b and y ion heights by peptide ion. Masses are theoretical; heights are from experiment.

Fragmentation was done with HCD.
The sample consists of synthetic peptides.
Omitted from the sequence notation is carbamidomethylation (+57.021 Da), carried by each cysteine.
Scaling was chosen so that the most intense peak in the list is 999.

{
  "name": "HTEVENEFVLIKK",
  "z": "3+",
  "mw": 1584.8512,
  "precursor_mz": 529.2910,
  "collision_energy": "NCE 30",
  "peak_list": [[147.113, 282, "y1"], [239.114, 224, "b2"], [251.192, 38, "y4 2+"], [275.208, 515, "y2"], [298.637, 80, "b5 2+"], [300.726, 124, "y5 2+"], [355.659, 59, "b6 2+"], [368.156, 202, "b3"], [374.260, 205, "y6 2+"], [388.292, 377, "y3"], [420.180, 202, "b7 2+"], [438.781, 39, "y7 2+"], [467.225, 739, "b4"], [493.714, 63, "b8 2+"], [495.803, 102, "y8 2+"], [501.376, 999, "y4"], [543.249, 41, "b9 2+"], [596.267, 675, "b5"], [599.791, 20, "b10 2+"], [600.444, 990, "y5"], [609.858, 36, "y10 2+"], [674.380, 48, "y11 2+"], [710.310, 666, "b6"], [720.380, 35, "b12 2+"], [724.903, 85, "y12 2+"], [747.513, 644, "y6"], [839.353, 851, "b7"], [876.555, 168, "y7"], [986.421, 256, "b8"], [990.598, 98, "y8"], [1085.490, 75, "b9"], [1119.641, 17, "y9"], [1198.574, 38, "b10"], [1218.709, 11, "y10"], [1311.658, 15, "b11"]]
}

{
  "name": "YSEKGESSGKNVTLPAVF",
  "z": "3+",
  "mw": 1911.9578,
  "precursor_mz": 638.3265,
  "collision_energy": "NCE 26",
  "peak_list": [[166.086, 645, "y1"], [251.103, 10, "b2"], [265.155, 187, "y2"], [336.192, 5, "y3"], [380.145, 14, "b3"], [433.245, 166, "y4"], [508.240, 17, "b4"], [546.329, 15, "y5"], [584.267, 11, "b11 2+"], [633.802, 40, "b12 2+"], [684.326, 103, "b13 2+"], [694.304, 44, "b6"], [740.868, 840, "b14 2+"], [789.394, 32, "b15 2+"], [824.912, 999, "b16 2+"], [868.368, 15, "b8"], [874.447, 299, "b17 2+"], [875.455, 74, "y17 2+"], [925.390, 9, "b9"], [1053.485, 9, "b10"], [1266.596, 16, "b12"], [1480.728, 18, "b14"]]
}

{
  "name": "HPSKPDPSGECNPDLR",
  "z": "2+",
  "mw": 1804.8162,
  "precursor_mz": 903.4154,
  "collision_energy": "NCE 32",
  "peak_list": [[175.119, 55, "y1"], [235.119, 526, "b2"], [288.203, 264, "y2"], [572.756, 65, "y10 2+"], [662.326, 46, "b6"], [678.796, 64, "y12 2+"], [742.844, 47, "y13 2+"], [786.360, 60, "y14 2+"], [834.886, 154, "y15 2+"], [903.399, 999, "y7"], [903.432, 999, "b9"], [1144.505, 424, "y10"], [1356.585, 178, "y12"], [1571.712, 100, "y14"]]
}

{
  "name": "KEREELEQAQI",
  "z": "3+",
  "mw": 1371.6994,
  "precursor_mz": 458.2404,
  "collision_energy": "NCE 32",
  "peak_list": [[132.102, 618, "y1"], [258.145, 20, "b2"], [260.160, 40, "y2"], [336.669, 31, "b5 2+"], [393.211, 210, "b6 2+"], [414.246, 20, "b3"], [457.733, 666, "b7 2+"], [521.762, 999, "b8 2+"], [543.289, 252, "b4"], [557.280, 497, "b9 2+"], [621.310, 92, "b10 2+"], [672.331, 83, "b5"], [785.415, 85, "b6"], [914.458, 173, "b7"], [1042.516, 40, "b8"], [1113.553, 67, "b9"]]
}

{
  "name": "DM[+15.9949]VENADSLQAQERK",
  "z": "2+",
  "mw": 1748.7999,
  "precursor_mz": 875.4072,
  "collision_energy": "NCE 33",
  "peak_list": [[263.070, 999, "b2"], [362.138, 333, "b3"], [491.181, 126, "b4"], [630.321, 110, "y11 2+"], [631.352, 246, "y5"], [676.261, 119, "b6"], [694.842, 122, "y12 2+"], [744.376, 174, "y13 2+"], [759.411, 145, "y6"], [959.527, 452, "y8"], [1074.554, 402, "y9"], [1145.591, 250, "y10"], [1259.634, 335, "y11"], [1388.676, 347, "y12"], [1487.745, 128, "y13"]]
}

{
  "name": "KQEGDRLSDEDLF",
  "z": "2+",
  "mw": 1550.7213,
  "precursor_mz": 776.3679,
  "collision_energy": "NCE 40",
  "peak_list": [[166.086, 999, "y1"], [257.161, 320, "b2"], [279.170, 256, "y2"], [357.680, 73, "b6 2+"], [386.203, 122, "b3"], [457.738, 26, "b8 2+"], [515.252, 197, "b9 2+"], [558.252, 132, "b5"], [579.773, 100, "b10 2+"], [583.770, 37, "y10 2+"], [637.286, 559, "b11 2+"], [693.828, 28, "b12 2+"], [714.353, 171, "b6"], [827.437, 46, "b7"], [994.484, 242, "y8"], [1029.496, 457, "b9"], [1158.539, 129, "b10"], [1166.532, 177, "y10"], [1273.566, 807, "b11"], [1295.575, 283, "y11"], [1423.634, 68, "y12"]]
}

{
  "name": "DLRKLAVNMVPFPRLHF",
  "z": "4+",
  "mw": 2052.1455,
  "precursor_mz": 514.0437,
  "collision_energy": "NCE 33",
  "peak_list": [[166.086, 568, "y1"], [229.118, 37, "b2"], [303.145, 59, "y2"], [313.703, 57, "b5 2+"], [349.221, 78, "b6 2+"], [385.219, 52, "b3"], [398.756, 130, "b7 2+"], [408.729, 25, "y6 2+"], [455.777, 132, "b8 2+"], [457.256, 678, "y7 2+"], [506.790, 208, "y8 2+"], [513.314, 182, "b4"], [521.297, 259, "b9 2+"], [546.648, 56, "b14 3+"], [570.832, 214, "b10 2+"], [572.310, 54, "y9 2+"], [572.330, 54, "y4"], [584.343, 102, "b15 3+"], [626.398, 82, "b5"], [629.332, 71, "y10 2+"], [630.029, 50, "b16 3+"], [669.383, 552, "y5"], [697.436, 199, "b6"], [796.504, 102, "b7"], [816.452, 115, "y6"], [819.469, 34, "b14 2+"], [876.011, 32, "b15 2+"], [910.547, 32, "b8"], [913.504, 999, "y7"], [1012.573, 35, "y8"], [1041.587, 31, "b9"]]
}